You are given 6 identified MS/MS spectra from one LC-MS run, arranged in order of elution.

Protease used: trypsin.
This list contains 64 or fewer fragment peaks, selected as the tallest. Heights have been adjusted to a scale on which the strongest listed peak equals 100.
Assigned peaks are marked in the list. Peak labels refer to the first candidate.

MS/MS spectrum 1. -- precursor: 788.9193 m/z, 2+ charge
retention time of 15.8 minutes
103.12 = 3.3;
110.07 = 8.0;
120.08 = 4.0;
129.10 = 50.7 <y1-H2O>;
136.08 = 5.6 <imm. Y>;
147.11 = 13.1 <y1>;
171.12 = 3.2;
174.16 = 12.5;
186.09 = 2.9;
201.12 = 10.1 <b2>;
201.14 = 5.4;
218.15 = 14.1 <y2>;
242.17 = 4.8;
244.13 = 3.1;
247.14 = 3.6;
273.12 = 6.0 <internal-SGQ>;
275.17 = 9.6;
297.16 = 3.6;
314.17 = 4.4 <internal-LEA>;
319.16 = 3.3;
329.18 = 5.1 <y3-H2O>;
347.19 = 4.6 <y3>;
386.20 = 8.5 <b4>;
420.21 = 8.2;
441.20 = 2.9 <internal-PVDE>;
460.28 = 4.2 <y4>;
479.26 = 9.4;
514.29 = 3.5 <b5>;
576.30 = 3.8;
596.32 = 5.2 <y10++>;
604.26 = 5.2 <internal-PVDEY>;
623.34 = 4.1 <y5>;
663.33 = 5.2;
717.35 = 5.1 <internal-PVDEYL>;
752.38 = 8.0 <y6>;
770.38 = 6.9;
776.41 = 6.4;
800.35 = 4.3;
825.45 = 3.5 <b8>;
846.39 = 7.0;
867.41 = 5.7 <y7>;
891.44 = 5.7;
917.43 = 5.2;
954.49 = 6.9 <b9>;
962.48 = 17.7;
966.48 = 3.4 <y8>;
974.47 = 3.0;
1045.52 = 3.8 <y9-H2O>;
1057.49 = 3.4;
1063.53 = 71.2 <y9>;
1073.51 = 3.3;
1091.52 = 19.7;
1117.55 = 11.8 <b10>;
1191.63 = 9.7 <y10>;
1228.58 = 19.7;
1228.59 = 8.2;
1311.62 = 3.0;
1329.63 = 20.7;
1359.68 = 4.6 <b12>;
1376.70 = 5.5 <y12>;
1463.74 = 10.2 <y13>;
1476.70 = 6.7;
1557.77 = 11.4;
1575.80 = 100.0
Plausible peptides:
* LSGQKPVDEYLEAK - 90%
Formula: C70H113N17O24
Error: +6.1 ppm
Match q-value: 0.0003

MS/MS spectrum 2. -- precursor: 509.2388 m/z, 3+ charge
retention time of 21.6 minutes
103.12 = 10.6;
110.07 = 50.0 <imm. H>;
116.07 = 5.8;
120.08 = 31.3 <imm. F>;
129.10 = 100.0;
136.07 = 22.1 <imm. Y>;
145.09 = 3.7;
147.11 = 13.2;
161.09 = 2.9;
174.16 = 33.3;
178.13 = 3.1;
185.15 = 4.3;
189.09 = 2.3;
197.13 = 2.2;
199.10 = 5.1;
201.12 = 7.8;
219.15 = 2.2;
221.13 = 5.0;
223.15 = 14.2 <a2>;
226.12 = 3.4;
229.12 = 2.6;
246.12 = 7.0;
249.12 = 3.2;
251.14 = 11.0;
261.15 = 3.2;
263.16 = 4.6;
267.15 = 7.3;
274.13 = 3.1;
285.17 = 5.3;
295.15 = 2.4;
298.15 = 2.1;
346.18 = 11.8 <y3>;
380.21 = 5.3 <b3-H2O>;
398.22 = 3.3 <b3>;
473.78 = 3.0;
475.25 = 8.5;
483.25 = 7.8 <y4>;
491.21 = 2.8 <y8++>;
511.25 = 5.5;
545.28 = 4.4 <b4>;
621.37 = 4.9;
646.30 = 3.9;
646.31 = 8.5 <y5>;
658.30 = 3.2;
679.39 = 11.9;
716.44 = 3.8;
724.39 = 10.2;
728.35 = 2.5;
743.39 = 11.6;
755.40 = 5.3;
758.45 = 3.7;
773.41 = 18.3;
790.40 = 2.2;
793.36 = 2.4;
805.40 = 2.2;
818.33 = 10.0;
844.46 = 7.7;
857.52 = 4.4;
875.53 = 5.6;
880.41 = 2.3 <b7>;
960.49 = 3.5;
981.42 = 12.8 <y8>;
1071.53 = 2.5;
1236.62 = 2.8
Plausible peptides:
* HLFFYGDYHGNR - 90%
Formula: C72H92N20O18
Error: +3.1 ppm
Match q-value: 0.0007

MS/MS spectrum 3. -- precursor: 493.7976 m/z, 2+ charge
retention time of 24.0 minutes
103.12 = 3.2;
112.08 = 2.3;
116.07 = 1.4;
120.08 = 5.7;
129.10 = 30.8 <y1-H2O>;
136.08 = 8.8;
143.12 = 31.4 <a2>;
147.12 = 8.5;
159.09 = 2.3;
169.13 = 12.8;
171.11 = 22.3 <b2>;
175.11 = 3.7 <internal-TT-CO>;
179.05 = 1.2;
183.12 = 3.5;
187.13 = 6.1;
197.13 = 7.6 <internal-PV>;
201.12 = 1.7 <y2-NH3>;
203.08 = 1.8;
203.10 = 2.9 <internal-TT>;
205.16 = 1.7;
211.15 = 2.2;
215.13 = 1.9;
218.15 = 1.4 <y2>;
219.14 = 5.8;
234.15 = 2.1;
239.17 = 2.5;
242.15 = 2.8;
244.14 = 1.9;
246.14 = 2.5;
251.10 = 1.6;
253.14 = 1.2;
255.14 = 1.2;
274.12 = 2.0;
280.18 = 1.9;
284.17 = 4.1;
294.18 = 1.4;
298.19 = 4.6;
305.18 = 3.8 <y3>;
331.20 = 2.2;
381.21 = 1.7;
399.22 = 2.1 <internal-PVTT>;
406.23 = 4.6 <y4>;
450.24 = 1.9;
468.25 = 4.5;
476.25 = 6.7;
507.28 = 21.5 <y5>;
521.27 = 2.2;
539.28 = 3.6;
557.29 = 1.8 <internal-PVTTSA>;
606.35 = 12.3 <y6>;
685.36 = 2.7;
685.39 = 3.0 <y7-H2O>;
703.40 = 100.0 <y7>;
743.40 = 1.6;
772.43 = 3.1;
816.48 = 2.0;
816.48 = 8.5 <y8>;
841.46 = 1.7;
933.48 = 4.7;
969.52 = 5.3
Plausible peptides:
* GILPVTTSAK - 99%
Formula: C44H79N11O14
Error: -0.2 ppm
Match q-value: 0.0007

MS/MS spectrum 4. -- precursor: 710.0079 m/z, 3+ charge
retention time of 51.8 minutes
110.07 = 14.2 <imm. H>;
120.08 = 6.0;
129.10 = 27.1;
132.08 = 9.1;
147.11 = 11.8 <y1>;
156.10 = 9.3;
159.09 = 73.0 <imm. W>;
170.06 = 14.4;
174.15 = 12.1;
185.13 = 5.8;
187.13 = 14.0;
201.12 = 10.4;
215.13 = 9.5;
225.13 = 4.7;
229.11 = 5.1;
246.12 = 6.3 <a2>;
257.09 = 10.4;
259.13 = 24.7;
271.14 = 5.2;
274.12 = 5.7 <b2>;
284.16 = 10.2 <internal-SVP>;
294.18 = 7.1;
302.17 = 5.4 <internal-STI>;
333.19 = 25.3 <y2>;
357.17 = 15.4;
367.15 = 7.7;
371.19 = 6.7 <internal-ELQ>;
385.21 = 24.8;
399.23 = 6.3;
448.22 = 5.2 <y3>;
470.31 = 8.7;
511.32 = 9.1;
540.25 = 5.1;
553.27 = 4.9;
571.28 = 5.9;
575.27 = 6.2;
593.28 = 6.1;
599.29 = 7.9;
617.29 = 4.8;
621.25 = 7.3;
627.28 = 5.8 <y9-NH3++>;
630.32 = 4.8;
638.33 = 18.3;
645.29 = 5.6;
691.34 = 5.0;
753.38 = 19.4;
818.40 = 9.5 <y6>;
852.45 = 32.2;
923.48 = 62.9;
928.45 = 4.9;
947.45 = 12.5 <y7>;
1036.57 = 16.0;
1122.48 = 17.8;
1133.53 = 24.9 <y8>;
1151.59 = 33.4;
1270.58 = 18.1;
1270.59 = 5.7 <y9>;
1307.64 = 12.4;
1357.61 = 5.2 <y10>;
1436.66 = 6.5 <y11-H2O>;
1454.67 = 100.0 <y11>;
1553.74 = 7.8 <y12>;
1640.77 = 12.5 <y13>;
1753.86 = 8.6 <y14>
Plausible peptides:
* WSTISVPSHWELQEDWK - 99%
Formula: C99H138N24O29
Error: -2.0 ppm
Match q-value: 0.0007
Probably mixed in: LGVDIAVDSTGVFK, 2+, precursor 710.89. Ions: y2 (294.18); b4 (385.21); y7 (753.38); y8 (852.45); y9 (923.48); y10 (1036.57); y11 (1151.59)

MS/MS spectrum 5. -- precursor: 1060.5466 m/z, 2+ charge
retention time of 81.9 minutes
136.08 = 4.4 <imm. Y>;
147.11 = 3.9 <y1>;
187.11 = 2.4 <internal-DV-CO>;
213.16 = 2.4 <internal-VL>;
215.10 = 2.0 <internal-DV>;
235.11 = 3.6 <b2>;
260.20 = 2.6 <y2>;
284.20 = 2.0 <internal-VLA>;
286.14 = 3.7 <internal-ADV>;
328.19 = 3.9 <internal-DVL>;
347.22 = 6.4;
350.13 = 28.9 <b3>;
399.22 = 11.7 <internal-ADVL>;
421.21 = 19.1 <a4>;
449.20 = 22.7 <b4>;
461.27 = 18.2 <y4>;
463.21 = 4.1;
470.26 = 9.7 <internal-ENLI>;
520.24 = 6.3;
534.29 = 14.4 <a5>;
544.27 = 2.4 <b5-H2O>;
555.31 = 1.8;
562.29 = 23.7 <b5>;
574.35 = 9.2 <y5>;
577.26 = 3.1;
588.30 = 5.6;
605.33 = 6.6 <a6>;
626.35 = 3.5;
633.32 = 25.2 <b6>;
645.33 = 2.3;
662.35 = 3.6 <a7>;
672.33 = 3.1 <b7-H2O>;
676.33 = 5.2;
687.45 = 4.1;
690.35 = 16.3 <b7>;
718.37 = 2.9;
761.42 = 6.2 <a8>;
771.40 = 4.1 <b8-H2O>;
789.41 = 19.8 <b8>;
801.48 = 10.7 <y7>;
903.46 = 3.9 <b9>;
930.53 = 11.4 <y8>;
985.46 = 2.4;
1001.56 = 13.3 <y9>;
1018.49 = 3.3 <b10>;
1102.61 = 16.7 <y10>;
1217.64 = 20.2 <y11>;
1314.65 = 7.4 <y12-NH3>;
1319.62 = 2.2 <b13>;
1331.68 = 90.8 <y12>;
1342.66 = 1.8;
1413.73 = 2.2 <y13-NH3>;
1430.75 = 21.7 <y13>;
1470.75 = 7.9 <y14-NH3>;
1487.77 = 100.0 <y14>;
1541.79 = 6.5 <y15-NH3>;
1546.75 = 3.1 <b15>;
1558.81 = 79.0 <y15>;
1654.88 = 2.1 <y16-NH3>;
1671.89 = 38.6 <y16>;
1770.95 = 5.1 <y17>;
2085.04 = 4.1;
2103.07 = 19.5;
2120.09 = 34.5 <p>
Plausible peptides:
* YADVLAGVNDTAENLINSIK - 99%
Formula: C92H150N24O33
Error: -0.5 ppm
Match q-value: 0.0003

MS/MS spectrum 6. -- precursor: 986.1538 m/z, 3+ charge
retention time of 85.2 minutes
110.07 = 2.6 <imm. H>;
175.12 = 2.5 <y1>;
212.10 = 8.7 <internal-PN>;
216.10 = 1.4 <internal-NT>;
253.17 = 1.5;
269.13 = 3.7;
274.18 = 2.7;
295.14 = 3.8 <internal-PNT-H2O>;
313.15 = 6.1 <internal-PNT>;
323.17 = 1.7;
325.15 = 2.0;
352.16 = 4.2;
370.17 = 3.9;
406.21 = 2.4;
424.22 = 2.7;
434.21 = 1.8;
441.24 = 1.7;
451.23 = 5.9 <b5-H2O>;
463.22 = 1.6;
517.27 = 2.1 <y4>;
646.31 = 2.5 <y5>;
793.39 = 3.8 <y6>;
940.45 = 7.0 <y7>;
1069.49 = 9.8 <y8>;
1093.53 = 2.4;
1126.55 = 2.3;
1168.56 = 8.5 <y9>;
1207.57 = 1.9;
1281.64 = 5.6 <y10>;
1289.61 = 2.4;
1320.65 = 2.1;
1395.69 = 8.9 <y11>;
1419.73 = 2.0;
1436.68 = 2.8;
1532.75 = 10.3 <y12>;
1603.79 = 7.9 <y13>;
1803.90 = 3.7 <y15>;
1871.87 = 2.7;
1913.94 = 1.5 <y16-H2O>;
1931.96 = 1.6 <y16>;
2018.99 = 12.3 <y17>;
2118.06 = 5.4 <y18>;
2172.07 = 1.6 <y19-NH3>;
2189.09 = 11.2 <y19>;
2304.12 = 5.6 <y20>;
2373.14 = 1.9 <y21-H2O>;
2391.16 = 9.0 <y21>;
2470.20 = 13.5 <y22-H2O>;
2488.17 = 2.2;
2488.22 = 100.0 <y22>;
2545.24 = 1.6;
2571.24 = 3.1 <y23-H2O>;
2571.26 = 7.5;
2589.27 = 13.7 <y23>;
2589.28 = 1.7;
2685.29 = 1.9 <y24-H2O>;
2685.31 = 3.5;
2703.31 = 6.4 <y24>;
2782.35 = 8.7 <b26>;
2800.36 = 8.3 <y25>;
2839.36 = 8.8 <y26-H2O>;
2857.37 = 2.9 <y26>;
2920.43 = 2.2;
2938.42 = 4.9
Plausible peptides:
* VGPNTPSDAVSQSIAHNLVEFFENEVR - 99%
Formula: C129H198N36O44
Error: +1.1 ppm
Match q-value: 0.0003